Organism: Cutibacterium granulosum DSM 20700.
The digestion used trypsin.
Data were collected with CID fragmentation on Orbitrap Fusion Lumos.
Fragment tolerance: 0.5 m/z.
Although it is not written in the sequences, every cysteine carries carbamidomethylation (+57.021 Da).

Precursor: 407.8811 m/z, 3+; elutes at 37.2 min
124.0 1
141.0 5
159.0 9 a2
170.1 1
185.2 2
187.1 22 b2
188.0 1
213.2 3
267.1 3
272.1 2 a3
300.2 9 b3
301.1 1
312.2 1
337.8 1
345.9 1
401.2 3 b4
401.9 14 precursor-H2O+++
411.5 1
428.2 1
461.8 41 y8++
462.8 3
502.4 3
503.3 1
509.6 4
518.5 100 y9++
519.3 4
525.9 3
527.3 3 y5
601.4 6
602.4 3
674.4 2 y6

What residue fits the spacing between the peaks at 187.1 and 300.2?
For a gap of 113.1, the match is leucine or isoleucine (L/I), with residue mass 113.1.

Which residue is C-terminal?
K, that is, lysine.

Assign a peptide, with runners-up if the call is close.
{"GEITFFVHSGK": 0.99}

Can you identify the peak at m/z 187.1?
The identity of the m/z 187.1 peak is b2: the first 2 residues (GE), charge 1+.

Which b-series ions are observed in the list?
b2, b3 and b4.

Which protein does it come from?
NADH-quinone oxidoreductase subunit C (nuoC, A0A9X5LVH8), residues 90 to 100.

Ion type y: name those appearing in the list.
y5, y6, y8 and y9.